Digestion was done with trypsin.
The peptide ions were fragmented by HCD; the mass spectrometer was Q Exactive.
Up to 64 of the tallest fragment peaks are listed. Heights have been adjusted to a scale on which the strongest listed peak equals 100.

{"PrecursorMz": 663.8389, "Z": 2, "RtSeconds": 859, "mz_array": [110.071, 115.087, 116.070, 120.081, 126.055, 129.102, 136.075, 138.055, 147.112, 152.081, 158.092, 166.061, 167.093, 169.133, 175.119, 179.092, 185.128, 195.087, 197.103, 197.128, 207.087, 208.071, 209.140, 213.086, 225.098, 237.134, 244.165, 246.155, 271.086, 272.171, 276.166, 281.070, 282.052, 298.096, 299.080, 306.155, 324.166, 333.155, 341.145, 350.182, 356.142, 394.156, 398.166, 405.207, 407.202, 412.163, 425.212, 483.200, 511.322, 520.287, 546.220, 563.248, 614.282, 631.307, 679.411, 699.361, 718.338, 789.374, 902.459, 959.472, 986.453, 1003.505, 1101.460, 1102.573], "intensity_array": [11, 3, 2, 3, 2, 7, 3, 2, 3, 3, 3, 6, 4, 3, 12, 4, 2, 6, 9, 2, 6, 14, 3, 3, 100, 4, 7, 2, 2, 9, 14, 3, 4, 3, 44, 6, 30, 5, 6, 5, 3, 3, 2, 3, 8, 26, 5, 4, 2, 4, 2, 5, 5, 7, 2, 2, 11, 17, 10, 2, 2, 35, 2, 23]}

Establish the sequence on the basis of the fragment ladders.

The neutral mass calculated from the precursor m/z 663.8389 and charge 2+ is 1325.663 Da.

y series | from C-terminus | start H2O + H+ (19.018):
y1 175.119: +156.101 = R
y2 276.166: +101.047 = T
y3 405.207: +129.041 = E
y5 631.307: +226.100 = a gap consistent with E + P
y6 718.338: +87.031 = S
y7 789.374: +71.036 = A
y8 902.459: +113.085 = L/I
y9 1003.505: +101.046 = T
y10 1102.573: +99.068 = V
MH+ - last y ion: 224.10 = a gap consistent with H + S

From a start of one proton (1.007), the b ions read from the N-terminal end:
b2 225.098: +224.091 = a gap consistent with H + S
b3 324.166: +99.068 = V
b4 425.212: +101.046 = T

The steps fix {224.091}VTLAS{226.100}ETR, where a mass stands for residues that they leave open. Leu and Ile weigh the same, so both are written L.

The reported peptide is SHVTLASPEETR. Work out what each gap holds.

224.091: SH, 224.091 by calculation
226.100: PE, 226.095 by calculation
The whole peptide comes to 1325.658 Da, against 1325.663 measured.

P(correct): 0.99
Ions assigned: {"110.07": "imm. H", "158.09": "y1-NH3", "175.12": "y1", "185.13": "internal-LA", "197.10": "a2", "207.09": "b2-H2O", "209.14": "internal-HV-CO", "225.10": "b2", "237.13": "internal-HV", "276.17": "y2", "306.16": "b3-H2O", "324.17": "b3", "356.14": "internal-PEE", "405.21": "y3", "407.20": "b4-H2O", "425.21": "b4", "520.29": "b5-H2O", "614.28": "y5-NH3", "631.31": "y5", "718.34": "y6", "789.37": "y7", "902.46": "y8", "1003.51": "y9", "1102.57": "y10"}